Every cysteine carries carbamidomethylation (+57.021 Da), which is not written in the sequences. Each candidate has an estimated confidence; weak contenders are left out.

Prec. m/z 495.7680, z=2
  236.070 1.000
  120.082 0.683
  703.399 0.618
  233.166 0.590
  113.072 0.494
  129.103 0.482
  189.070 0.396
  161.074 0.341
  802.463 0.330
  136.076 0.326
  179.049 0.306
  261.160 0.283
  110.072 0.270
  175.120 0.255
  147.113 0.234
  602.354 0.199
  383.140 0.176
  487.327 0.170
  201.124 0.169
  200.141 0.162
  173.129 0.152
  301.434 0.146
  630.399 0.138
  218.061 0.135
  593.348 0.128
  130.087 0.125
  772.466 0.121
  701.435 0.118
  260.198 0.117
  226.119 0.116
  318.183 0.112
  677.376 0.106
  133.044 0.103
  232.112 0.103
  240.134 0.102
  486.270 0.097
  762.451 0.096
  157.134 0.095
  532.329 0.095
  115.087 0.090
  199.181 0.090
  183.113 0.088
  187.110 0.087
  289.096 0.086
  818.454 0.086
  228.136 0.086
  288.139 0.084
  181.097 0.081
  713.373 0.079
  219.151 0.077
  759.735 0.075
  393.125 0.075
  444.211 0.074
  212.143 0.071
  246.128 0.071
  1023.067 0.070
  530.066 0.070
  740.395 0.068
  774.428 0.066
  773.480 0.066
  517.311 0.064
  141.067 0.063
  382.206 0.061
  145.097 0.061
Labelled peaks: y1-H2O (129.103); y1-NH3 (130.087); y1 (147.113); a2 (161.074); b2 (189.070); y2 (260.198); b3 (288.139); int TDVQ (444.211); y4 (487.327); y5 (602.354); y6 (703.399); y7 (802.463)
Likeliest peptide: GMVTDVQLK
Confidence in the match: 99%
PTMs: none; Chemical formula: C42H75N11O14S; Share of listed intensity explained: 27%; Backbone bonds with an ion: 6 of 8; Observed mass: 989.521 Da

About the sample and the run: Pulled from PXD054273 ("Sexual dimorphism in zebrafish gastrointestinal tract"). The sample was prepared from Danio rerio. Experimental condition: material: gastrointestinal tract. Protease for the digest: trypsin. Peptides were fragmented with HCD and the spectra were recorded on Q Exactive HF.